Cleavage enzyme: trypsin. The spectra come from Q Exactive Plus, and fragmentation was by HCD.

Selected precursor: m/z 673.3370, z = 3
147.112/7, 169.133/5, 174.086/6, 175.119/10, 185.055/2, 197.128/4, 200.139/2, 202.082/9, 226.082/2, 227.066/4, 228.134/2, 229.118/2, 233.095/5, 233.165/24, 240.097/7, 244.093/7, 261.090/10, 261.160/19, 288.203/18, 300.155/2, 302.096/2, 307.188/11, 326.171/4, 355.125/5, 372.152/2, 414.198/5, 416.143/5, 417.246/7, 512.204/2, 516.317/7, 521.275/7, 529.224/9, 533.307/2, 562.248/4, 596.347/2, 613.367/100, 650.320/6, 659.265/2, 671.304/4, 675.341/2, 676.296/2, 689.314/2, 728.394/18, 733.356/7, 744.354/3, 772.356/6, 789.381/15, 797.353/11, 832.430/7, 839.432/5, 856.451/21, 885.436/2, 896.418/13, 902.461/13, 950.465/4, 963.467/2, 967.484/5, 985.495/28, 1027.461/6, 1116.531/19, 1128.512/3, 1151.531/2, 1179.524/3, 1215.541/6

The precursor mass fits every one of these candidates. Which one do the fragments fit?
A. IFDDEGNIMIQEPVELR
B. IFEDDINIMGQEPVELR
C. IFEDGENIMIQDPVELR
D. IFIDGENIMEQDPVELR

Final answer: D, IFIDGENIMEQDPVELR.

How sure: high, 99%
Fragment ions: 169.133 internal PV-CO; 175.119 y(1); 197.128 internal PV; 200.139 internal NI-CO; 226.082 internal EN-H2O; 228.134 internal NI; 229.118 internal ID; 233.095 internal ME-CO; 233.165 a(2); 244.093 internal EN; 261.090 internal ME; 261.160 b(2); 288.203 y(2); 302.096 internal DGE; 307.188 y(5)++; 326.171 internal PVE; 414.198 internal GENI; 416.143 internal DGEN; 417.246 y(3); 516.317 y(4); 613.367 y(5); 675.341 b(6); 728.394 y(6); 772.356 b(7)-NH3; 789.381 b(7); 839.432 y(7)-NH3; 856.451 y(7); 885.436 b(8)-NH3; 902.461 b(8); 967.484 y(8)-H2O; 985.495 y(8); 1116.531 y(9)
Probable second peptide in the scan: NSSTIDALSTMVM[+15.9949]EGSMVK/3 at m/z 672.98, with 147.112 y(1); 202.082 b(2); 521.275 y(5); 650.320 y(6); 689.314 b(7); 797.353 y(7); 896.418 y(8); 1027.461 y(9); 1128.512 y(10); 1215.541 y(11)